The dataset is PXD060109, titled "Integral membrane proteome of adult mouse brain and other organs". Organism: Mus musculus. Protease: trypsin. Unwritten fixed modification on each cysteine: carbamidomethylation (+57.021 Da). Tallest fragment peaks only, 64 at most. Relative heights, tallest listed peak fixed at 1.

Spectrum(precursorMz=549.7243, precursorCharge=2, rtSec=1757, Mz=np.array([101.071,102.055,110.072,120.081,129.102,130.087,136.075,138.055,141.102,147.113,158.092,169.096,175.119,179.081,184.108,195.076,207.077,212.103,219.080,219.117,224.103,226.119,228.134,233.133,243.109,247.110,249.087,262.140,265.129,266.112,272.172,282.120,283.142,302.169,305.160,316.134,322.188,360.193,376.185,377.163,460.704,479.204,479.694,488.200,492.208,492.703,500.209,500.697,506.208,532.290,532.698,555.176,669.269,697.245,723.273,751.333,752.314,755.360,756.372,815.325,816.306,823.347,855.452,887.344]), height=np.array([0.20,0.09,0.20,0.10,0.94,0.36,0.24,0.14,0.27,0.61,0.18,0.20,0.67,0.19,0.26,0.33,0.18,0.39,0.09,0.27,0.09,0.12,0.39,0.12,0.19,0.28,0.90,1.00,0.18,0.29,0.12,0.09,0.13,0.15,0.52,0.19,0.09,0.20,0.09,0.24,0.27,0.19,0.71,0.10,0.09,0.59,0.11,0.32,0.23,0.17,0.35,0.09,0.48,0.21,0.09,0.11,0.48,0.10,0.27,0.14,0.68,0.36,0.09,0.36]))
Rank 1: NPAM[Oxidation]YEN[Deamidated]DK (99%)
Modifications: oxidation on M4 and deamidation on N7
Elemental formula: C45H67N11O19S
Calculated monoisotopic mass: 1097.4335 Da
Bonds covered: 8 of 8
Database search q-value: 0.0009
Source protein: Cytochrome b-c1 complex subunit 8 (Uqcrq, Q9CQ69)
Organism: Mus musculus
Precursor neutral mass: 1097.434 Da
Assignments:
| m/z | ion |
|---|---|
| 147.11 | y1 +K |
| 262.14 | y2 +D |
| 377.16 | y3 +N[Deamidated] |
| 506.21 | y4 +E |
| 669.27 | y5 +Y |
| 816.31 | y6 +M[Oxidation] |
| 887.34 | y7 +A |
| 492.70 | y8++ +P |
| 212.10 | b2 +NP |
| 283.14 | b3 +A |
| 129.10 | y1-H2O |
| 130.09 | y1-NH3 |
| 488.20 | y4-H2O |
| 823.35 | y7-CH4SO |
| 460.70 | y8-CH4SO++ |
| 195.08 | b2-NH3 |
| 265.13 | b3-H2O |
| 266.11 | b3-NH3 |
| 184.11 | a2 |
| 316.13 | PAM[Oxidation] internal |
| 555.18 | M[Oxidation]YEN[Deamidated] internal |
| 102.06 | E immonium |
| 136.08 | Y immonium |